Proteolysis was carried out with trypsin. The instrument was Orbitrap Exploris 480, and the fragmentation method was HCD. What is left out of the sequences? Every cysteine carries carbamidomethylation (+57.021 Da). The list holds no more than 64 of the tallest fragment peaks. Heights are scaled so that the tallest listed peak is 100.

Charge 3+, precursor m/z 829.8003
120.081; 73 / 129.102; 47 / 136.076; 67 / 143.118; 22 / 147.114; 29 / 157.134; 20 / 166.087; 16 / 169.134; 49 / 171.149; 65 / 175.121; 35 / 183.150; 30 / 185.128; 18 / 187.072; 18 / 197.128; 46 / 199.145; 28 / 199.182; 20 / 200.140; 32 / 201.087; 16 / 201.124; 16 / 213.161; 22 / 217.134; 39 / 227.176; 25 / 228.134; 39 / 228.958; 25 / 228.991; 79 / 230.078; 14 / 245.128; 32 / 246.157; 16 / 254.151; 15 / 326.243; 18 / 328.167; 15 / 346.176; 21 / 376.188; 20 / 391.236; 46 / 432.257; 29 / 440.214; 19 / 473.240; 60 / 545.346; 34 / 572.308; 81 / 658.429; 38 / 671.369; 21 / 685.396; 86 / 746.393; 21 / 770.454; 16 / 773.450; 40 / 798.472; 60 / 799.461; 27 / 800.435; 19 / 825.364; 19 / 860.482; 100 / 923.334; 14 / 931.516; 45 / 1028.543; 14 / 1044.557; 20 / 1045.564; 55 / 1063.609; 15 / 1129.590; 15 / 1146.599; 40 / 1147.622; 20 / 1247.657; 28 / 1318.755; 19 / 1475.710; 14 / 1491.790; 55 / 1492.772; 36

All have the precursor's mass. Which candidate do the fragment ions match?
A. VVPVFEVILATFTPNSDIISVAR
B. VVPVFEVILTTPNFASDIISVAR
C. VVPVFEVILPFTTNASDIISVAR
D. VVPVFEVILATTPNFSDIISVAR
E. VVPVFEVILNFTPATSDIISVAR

Chosen: C (VVPVFEVILPFTTNASDIISVAR).

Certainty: secure
Assigned peaks:
imm. F	120.081
a2	171.149
y1	175.121
b2	199.145
y2	246.157
internal VIL	326.243
internal PFT-H2O	328.167
internal PFT	346.176
internal VFE	376.188
y4	432.257
internal PVFE	473.240
y5	545.346
internal PVFEV	572.308
y6	658.429
b6	671.369
internal PVFEVI	685.396
y14²⁺	746.393
b7	770.454
y7	773.450
y8	860.482
y9	931.516
y10-NH3	1028.543
y10	1045.564
y11-NH3	1129.590
y11	1146.599
y12	1247.657
y14	1491.790